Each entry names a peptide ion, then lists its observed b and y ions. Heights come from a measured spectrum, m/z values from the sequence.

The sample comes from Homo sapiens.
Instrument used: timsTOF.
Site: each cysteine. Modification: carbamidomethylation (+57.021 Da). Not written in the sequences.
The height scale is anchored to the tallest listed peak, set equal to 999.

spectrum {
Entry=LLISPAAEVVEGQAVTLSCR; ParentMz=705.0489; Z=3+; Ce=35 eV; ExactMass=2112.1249
# mz;rel_int;assignment
340.259;448;b3
368.195;419;y6^2+
422.182;354;y3
427.292;280;b4
524.344;206;b5
535.266;554;y4
560.774;335;y10^2+
595.381;193;b6
610.309;322;y11^2+
636.313;999;y5
666.419;284;b7
735.382;412;y6
795.461;628;b8
806.419;519;y7
843.928;477;y16^2+
894.529;232;b9
934.477;177;y8
943.986;210;y18^2+
991.499;660;y9
993.598;174;b10
1120.542;190;y10
1122.641;174;b11
1179.662;142;b12
1219.610;119;y11
1307.721;187;b13
}

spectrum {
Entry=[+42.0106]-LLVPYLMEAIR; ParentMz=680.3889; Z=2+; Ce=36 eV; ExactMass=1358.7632
# mz;rel_int;assignment
269.186;536;b2
359.240;999;y3
488.283;390;y4
619.323;275;y5
732.407;775;y6
895.471;142;y7
992.523;518;y8
1091.592;192;y9
}

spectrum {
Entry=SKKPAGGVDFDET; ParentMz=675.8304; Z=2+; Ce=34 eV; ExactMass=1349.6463
# mz;rel_int;assignment
344.229;666;b3
511.203;723;y4
569.341;448;b6
626.230;471;y5
626.362;655;b7
725.430;941;b8
840.457;907;b9
910.379;964;y9
987.526;413;b10
1007.432;999;y10
1102.553;620;b11
1135.527;562;y11
1231.595;356;b12
}

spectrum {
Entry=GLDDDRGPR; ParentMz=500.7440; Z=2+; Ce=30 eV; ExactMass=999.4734
# mz;rel_int;assignment
272.172;263;y2
286.140;318;b3
329.193;999;y3
401.167;224;b4
485.294;260;y4
516.194;156;b5
672.295;167;b6
715.348;348;y6
729.316;274;b7
826.369;222;b8
830.375;257;y7
}

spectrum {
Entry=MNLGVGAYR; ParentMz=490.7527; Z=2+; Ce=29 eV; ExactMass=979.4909
# mz;rel_int;assignment
246.091;355;b2
338.182;390;y2
359.175;368;b3
409.219;517;y3
416.196;447;b4
466.241;806;y4
515.265;153;b5
565.309;188;y5
622.331;999;y6
643.323;250;b7
735.415;828;y7
806.387;202;b8
849.458;359;y8
}

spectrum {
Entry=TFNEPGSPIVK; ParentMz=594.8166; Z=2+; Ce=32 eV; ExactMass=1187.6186
# mz;rel_int;assignment
246.181;177;y2
249.123;256;b2
359.265;196;y3
363.166;249;b3
456.318;431;y4
492.209;249;b4
543.350;130;y5
600.372;347;y6
697.424;999;y7
733.315;116;b7
826.467;317;y8
940.510;726;y9
943.452;137;b9
1087.578;82;y10
}

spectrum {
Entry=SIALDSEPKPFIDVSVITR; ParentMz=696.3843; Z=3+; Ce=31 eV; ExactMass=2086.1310
# mz;rel_int;assignment
272.160;699;b3
389.251;312;y3
488.319;289;y4
500.271;387;b5
573.830;375;y10^2+
575.351;566;y5
649.853;421;b12^2+
674.420;191;y6
686.403;508;y12^2+
707.367;907;b13^2+
716.346;323;b7
750.925;335;y13^2+
789.446;595;y7
794.441;600;y14^2+
851.954;445;y15^2+
902.531;399;y8
908.496;999;y16^2+
941.494;364;b9
944.015;895;y17^2+
1049.599;335;y9
1146.652;185;y10
1298.699;144;b12
}

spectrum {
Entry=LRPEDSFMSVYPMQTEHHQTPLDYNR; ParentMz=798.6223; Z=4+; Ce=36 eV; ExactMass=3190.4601
# mz;rel_int;assignment
439.722;281;y7^2+
452.225;395;y3
488.731;238;b8^2+
532.247;424;b9^2+
567.252;176;y4
572.281;362;y9^2+
581.782;327;b10^2+
640.810;375;y10^2+
663.313;264;b11^2+
680.336;320;y5
698.347;160;b6
777.360;82;b13^2+
777.389;193;y6
819.885;340;y13^2+
841.389;496;b14^2+
845.415;353;b7
878.437;264;y7
885.405;418;y14^2+
933.931;999;y15^2+
956.434;434;b16^2+
976.456;320;b8
1006.495;232;y8
1015.463;806;y16^2+
1063.488;271;b9
1064.997;369;y17^2+
1108.513;153;y18^2+
1143.554;183;y9
1157.523;176;b19^2+
1162.556;389;b10
1174.033;232;y19^2+
1325.620;147;b11
}

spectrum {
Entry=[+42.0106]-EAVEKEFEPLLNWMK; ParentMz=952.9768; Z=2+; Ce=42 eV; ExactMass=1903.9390
# mz;rel_int;assignment
342.166;999;b3
464.233;350;y3
471.209;376;b4
578.276;623;y4
599.304;384;b5
691.360;418;y5
728.346;487;b6
875.415;384;b7
901.496;452;y7
1004.457;982;b8
1030.539;692;y8
1177.607;768;y9
1306.650;478;y10
1434.745;265;y11
}

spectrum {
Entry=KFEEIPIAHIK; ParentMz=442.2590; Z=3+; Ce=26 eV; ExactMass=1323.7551
# mz;rel_int;assignment
339.719;999;y6^2+
397.256;818;y3
468.293;637;y4
534.256;941;b4
581.377;558;y5
647.340;398;b5
678.430;268;y6
791.514;405;y7
928.514;637;b8
}

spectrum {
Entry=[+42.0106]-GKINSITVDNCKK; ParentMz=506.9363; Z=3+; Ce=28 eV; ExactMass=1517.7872
# mz;rel_int;assignment
378.716;999;b7^2+
432.716;599;y7^2+
435.238;643;y3
542.293;339;b5
655.377;669;b6
664.308;817;y5
756.425;426;b7
763.377;504;y6
864.424;443;y7
970.520;704;b9
}

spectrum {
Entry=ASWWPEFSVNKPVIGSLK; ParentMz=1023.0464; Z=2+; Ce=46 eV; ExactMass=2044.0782
# mz;rel_int;assignment
260.197;738;y2
345.156;522;b3
404.250;693;y4
531.235;936;b4
713.456;225;y7
841.551;342;y8
955.594;999;y9
1141.694;450;y11
1288.762;603;y12
1332.637;234;b11
1417.805;396;y13
1514.858;432;y14
}